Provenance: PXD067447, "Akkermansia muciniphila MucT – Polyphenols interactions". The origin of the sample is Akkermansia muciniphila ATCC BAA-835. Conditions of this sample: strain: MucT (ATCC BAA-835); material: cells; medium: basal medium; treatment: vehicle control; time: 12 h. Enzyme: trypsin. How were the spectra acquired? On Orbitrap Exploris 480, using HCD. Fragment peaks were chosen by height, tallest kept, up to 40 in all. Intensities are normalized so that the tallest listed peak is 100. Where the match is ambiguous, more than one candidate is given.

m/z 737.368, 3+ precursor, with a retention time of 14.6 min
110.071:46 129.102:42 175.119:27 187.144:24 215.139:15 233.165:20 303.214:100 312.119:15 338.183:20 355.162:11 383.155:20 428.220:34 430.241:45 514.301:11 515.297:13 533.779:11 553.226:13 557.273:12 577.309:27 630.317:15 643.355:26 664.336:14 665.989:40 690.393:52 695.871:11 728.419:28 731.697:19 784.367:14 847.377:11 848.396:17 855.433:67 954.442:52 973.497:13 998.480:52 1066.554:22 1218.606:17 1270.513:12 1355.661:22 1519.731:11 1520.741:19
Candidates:
  LTPELREEYSHPDQPDKR | 90%
Molecular formula: C95H148N28O33
Theoretical neutral mass: 2209.0764 Da
Matched intensity: 57%
Bonds covered: 7 of 17
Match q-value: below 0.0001
Protein: Sulfatase-modifying factor enzyme-like domain-containing protein (Amuc_1788, B2UMQ0)
Taxon: Akkermansia muciniphila
Precursor neutral mass: 2209.082 Da
Stretches of unproven order: L1-T2, P3-S10, P12-D13, P15-D16
Matched peaks:
- 110.071: imm H
- 175.119: y1
- 187.144: a2
- 215.139: b2
- 303.214: y2
- 428.220: y7^2
- 515.297: y4
- 553.226: internal PDQPD
- 643.355: y5
- 665.989: y16^3
- 731.697: precursor-17^3
- 784.367: b13^2
- 848.396: b14^2
- 855.433: y7
- 954.442: b16^2
- 998.480: y16^2
- 1218.606: b10
- 1355.661: b11